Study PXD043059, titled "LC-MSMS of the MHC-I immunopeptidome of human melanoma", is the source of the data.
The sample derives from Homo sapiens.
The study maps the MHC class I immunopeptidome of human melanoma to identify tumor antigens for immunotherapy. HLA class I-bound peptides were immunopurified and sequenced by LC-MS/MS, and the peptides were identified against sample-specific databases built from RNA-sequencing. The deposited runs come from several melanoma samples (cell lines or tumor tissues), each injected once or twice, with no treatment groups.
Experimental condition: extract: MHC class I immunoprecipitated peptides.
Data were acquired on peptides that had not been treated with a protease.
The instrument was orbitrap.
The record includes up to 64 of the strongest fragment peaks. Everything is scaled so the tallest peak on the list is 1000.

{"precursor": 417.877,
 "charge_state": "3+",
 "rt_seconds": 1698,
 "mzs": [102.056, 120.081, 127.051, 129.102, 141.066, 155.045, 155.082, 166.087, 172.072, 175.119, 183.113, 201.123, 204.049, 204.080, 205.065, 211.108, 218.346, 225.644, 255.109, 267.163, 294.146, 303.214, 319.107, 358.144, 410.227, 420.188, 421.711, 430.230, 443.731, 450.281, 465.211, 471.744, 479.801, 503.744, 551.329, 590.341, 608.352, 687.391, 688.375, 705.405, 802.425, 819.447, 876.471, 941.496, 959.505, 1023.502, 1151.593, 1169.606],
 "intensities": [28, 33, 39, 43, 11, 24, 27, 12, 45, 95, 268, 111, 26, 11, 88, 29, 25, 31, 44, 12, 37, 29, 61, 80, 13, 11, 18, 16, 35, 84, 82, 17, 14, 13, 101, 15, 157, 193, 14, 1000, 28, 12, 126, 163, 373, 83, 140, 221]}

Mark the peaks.
* 102.056 = a1
* 120.081 = Imm-F
* 155.082 = int PG
* 172.072 = int GN
* 175.119 = y1
* 201.123 = a2
* 205.065 = int M(ox)G
* 211.108 = b2-H2O
* 225.644 = y3^2+
* 267.163 = y4-H2O^2+
* 303.214 = y2
* 319.107 = int M(ox)GN
* 358.144 = b3-H2O
* 410.227 = y7^2+
* 430.230 = y8-NH3^2+
* 450.281 = y3
* 503.744 = y9-NH3^2+
* 551.329 = y4
* 590.341 = y5-H2O
* 608.352 = y5
* 687.391 = y6-H2O
* 688.375 = y6-NH3
* 705.405 = y6
* 802.425 = y7-NH3
* 819.447 = y7
* 876.471 = y8
* 959.505 = y9-CH4SO
* 1023.502 = y9

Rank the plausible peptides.
EVM(ox)GNPGTFKR, 0.99

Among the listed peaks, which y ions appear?
y1, y2, y3, y4, y5, y6, y7, y8 and y9.

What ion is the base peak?
The ion y6 gives the peak at m/z 705.405; it corresponds to the last 6 residues (PGTFKR), charge 1+.